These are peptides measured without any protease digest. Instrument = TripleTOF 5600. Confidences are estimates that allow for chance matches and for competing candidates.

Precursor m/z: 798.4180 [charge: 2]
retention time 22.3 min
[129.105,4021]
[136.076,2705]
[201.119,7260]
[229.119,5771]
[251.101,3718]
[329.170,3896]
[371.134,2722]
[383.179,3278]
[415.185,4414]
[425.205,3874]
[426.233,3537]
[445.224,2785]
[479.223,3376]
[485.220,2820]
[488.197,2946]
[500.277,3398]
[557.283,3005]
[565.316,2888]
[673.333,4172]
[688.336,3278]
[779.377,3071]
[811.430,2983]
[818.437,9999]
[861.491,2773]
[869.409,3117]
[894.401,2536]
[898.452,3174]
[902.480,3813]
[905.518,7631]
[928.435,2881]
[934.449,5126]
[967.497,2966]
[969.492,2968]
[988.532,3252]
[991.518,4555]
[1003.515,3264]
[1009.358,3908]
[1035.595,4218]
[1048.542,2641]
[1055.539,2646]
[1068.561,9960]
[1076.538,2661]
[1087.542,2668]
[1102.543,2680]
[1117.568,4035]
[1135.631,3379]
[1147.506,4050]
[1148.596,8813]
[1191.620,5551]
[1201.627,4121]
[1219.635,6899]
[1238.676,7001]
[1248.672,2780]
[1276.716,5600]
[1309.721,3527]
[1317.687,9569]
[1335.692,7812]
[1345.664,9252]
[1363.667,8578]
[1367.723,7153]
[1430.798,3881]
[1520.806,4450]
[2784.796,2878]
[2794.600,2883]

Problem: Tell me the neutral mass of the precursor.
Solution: The neutral mass is 1594.821 Da, from (m/z − 1.00728) × 2.

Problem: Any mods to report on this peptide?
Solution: Nope.

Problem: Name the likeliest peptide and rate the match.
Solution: VEEGLYSRTLAGSIT
Estimated confidence: very high, 99%

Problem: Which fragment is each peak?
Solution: 1068.561 = y10, 1345.664 = b13-H2O, 1148.596 = b10, 1363.667 = b13, 1335.692 = a13, 905.518 = y9, 1367.723 = y13, 1238.676 = y12, 1219.635 = b11, 229.119 = b2, 934.449 = b8, 415.185 = b4, 673.333 = b13-H2O 2+, 1201.627 = b11-H2O, 136.076 = Imm-Y

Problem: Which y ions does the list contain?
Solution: y9, y10, y12 and y13.

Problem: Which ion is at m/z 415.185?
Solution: That peak, m/z 415.185, is b4: the first 4 residues (VEEG), charge 1+.

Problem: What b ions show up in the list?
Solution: b2, b4, b8, b10, b11 and b13.

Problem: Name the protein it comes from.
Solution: Glycosyltransferase 8 domain-containing protein 1 (GLT8D1, Q68CQ7), residues 270 to 284.